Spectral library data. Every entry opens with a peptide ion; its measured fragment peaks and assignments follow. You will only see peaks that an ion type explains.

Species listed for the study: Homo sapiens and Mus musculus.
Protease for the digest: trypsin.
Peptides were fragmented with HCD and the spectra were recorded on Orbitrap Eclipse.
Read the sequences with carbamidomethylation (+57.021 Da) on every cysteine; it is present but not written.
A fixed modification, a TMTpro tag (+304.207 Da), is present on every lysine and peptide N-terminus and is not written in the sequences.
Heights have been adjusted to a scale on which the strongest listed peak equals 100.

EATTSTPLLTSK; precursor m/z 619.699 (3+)
183.149	47	internal-PL-CO
211.144	44	internal-PL
305.214	24	intact tag
324.228	8	internal-PLL
406.262	7	a1
434.257	34	b1
451.320	73	y1
505.294	39	b2
538.352	79	y2
588.331	23	b3-H2O
606.342	48	b3
639.400	100	y3
689.379	17	b4-H2O
707.389	36	b4
734.472	9	y4-H2O
752.483	36	y4
766.426	10	a5
776.411	43	b5-H2O
794.421	31	b5
865.568	8	y5
867.473	14	a6
877.458	72	b6-H2O
895.469	43	b6
962.619	13	y6
1105.604	10	b8
Reliability: very strong

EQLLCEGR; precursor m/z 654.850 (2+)
158.092	42	y1-NH3
175.119	100	y1
232.140	86	y2
305.215	65	intact tag
347.102	15	internal-CEG
355.234	15	internal-QLL
361.182	12	y3
406.262	22	a1
434.257	51	b1
504.187	22	y4-NH3
515.265	13	internal-QLLC
521.214	32	y4
534.322	12	a2
562.316	75	b2
634.298	17	y5
647.405	18	a3
675.400	92	b3
747.383	18	y6
788.483	48	b4
875.439	70	y7
Reliability: very strong